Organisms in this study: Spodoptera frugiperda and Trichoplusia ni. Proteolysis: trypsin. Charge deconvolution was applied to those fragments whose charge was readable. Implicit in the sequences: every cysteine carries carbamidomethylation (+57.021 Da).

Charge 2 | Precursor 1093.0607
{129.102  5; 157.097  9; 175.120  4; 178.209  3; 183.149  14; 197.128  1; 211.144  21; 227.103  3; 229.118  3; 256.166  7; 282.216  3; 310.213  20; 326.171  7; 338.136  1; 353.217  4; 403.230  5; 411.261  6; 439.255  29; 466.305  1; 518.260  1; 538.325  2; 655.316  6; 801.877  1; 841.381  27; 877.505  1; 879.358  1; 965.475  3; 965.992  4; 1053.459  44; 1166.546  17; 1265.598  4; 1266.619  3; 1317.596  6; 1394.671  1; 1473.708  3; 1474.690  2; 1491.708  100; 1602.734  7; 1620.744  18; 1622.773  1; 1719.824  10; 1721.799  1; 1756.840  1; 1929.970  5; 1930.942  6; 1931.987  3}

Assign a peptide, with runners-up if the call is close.
(carb)-IVPIVEPEVLPDGEHDLDR, 85%; or something else, 15%

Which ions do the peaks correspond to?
{"y13": 1491.708, "y9": 1053.459, "internal PIVE": 439.255, "y7": 841.381, "internal PI": 211.144, "internal VPI": 310.213, "y14": 1620.744, "y10": 1166.546, "internal PI-CO": 183.149, "y15": 1719.824, "b1": 157.097, "internal VEP": 326.171, "b2": 256.166, "y14-H2O": 1602.734, "y5": 655.316, "a1": 129.102, "y17": 1929.970, "y3": 403.230, "b3": 353.217, "y1": 175.120, "y11": 1265.598, "y17++": 965.475, "internal EP": 227.103, "y13-H2O": 1473.708, "internal VE": 229.118, "y13-NH3": 1474.690, "b4": 466.305, "y4": 518.260, "y14-H2O++": 801.877, "y12": 1394.671, "internal VP": 197.128}

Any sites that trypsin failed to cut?
Missed sites: 0.